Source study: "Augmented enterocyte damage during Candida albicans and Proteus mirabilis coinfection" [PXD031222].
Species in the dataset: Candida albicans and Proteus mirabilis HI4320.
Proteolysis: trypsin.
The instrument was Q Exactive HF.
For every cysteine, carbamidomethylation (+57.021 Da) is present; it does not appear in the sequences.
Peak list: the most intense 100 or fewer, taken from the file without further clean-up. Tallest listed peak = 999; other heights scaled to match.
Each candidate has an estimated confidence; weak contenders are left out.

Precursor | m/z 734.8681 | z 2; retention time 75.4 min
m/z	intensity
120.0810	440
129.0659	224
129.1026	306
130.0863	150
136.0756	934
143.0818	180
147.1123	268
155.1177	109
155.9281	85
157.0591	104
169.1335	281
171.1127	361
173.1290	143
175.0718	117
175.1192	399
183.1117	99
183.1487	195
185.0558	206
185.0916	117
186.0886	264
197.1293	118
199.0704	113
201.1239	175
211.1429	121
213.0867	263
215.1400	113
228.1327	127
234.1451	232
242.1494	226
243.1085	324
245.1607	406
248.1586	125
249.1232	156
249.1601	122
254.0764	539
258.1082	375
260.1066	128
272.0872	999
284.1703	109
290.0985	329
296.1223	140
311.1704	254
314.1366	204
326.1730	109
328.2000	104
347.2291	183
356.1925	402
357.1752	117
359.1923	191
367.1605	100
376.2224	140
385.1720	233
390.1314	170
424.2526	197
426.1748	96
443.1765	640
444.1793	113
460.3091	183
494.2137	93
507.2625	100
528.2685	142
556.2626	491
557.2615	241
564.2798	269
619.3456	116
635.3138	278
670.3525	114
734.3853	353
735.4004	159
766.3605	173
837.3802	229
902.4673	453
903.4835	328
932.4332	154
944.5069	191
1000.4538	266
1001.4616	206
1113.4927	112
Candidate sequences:
1. LGGQIYAMAGMQTK - 99%
Mods: none; Molecular formula: C63H105N17O19S2; Mass error: +0.2 ppm; Share of listed intensity explained: 28%; Bond coverage: 12 of 13; Organism: Proteus mirabilis; Measured neutral mass: 1467.722 Da; Order taken from the database: L1-G2
Explained peaks: y1-H2O (129.1026), y1-NH3 (130.0863), immonium Y (136.0756), y1 (147.1123), b2 (171.1127), b3 (228.1327), int GGQ (243.1085), y2 (248.1586), int MAG (260.1066), a4 (328.2000), b4 (356.1925), y3-NH3 (359.1923), y3 (376.2224), y4 (507.2625), y5 (564.2798), y6 (635.3138), y7 (766.3605), y8 (837.3802), y9 (1000.4538), y9 iso1 (1001.4616)